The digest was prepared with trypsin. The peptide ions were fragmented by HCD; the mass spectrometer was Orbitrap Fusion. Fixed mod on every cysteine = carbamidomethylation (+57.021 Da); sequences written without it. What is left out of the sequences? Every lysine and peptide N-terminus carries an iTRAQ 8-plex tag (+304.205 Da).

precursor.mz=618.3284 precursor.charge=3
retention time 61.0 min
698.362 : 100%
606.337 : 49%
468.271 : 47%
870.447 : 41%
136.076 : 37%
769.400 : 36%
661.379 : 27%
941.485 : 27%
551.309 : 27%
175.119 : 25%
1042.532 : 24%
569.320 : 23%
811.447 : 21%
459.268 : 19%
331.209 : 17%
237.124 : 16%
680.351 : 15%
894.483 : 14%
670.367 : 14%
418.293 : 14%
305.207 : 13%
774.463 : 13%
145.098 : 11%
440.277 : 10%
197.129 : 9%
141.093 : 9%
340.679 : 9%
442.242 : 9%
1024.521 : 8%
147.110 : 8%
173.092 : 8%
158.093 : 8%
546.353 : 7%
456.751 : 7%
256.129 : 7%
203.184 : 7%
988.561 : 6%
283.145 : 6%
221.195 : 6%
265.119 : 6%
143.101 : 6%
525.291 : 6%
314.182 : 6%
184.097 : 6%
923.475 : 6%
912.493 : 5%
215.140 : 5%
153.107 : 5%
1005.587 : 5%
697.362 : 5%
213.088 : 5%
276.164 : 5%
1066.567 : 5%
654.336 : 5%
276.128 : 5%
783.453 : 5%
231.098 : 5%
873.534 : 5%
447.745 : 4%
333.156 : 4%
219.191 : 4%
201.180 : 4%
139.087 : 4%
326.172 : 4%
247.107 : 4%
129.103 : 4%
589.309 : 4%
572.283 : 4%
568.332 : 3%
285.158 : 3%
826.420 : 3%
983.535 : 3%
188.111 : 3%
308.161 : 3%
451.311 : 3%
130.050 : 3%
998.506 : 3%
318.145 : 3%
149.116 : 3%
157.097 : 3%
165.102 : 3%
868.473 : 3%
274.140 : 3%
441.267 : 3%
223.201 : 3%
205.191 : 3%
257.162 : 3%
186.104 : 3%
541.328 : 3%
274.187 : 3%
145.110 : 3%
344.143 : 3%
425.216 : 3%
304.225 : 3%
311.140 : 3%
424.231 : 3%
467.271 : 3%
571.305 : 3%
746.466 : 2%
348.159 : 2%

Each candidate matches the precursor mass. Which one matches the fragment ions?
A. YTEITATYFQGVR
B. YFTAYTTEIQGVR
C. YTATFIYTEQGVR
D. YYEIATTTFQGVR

Option A. Matched b and y ions per candidate: 15 for A, 6 for B, 6 for C and 6 for D.

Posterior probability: 99%
Fragment assignments: 129.103 int GV-CO, 136.076 imm. Y, 145.098 int TA-CO, 157.097 int GV, 158.093 y1-NH3, 173.092 int TA, 175.119 y1, 197.129 int IT-H2O, 213.088 int TE-H2O, 215.140 int IT, 231.098 int TE, 237.124 int TY-CO, 247.107 int TY-H2O, 256.129 int TAT-H2O, 257.162 y2-NH3, 265.119 int TY, 274.140 int TAT, 274.187 y2, 283.145 int YF-CO, 285.158 int QGV, 311.140 int YF, 314.182 y3-NH3, 331.209 y3, 333.156 int FQG, 440.277 a1, 442.242 y4-NH3, 459.268 y4, 468.271 b1, 541.328 a2, 551.309 b2-H2O, 569.320 b2, 589.309 y5-NH3, 606.337 y5, 670.367 a3, 680.351 b3-H2O, 698.362 b3, 769.400 y6, 783.453 a4, 811.447 b4, 870.447 y7, 894.483 b5-H2O, 912.493 b5, 923.475 y8-H2O, 941.485 y8, 983.535 b6, 1024.521 y9-H2O, 1042.532 y9, 1066.567 b7-H2O